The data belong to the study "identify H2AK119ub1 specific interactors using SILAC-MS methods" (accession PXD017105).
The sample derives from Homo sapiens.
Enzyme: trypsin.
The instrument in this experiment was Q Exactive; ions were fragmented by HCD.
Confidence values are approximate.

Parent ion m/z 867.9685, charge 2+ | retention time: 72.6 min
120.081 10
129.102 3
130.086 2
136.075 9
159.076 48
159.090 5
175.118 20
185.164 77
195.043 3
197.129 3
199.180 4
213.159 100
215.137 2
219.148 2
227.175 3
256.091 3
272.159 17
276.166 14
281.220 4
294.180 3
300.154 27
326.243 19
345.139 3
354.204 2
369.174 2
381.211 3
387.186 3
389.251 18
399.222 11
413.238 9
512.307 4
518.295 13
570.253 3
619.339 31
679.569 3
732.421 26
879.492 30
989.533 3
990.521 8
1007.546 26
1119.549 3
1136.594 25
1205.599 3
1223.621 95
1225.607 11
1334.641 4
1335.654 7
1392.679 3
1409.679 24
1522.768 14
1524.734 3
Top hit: VLLE(cam)SEQFLTELTR
Match confidence: highly likely
PTMs: carbamidomethylation on E4 | Calculated mass: 1733.9200 Da | From protein: Signal recognition particle 14 kDa protein (SRP14, P37108) | Position in protein: 2-15 | Taxon: Homo sapiens | Neutral mass: 1733.922 Da
Peak identities: 120.08 imm F; 175.12 y1; 185.16 a2; 197.13 int(LT-H2O); 199.18 int(LL-CO); 213.16 b2; 215.14 int(LT); 227.18 int(LL); 272.16 int(LE(cam)-CO); 276.17 y2; 300.15 int(LE(cam)); 326.24 b3; 345.14 int(SEQ); 369.17 int(LE(cam)S-H2O); 387.19 int(LE(cam)S); 389.25 y3; 413.24 int(LLE(cam)); 512.31 b4; 518.30 y4; 619.34 y5; 732.42 y6; 879.49 y7; 989.53 y8-H2O; 990.52 y8-NH3; 1007.55 y8; 1136.59 y9; 1205.60 y10-H2O; 1223.62 y10; 1409.68 y11; 1522.77 y12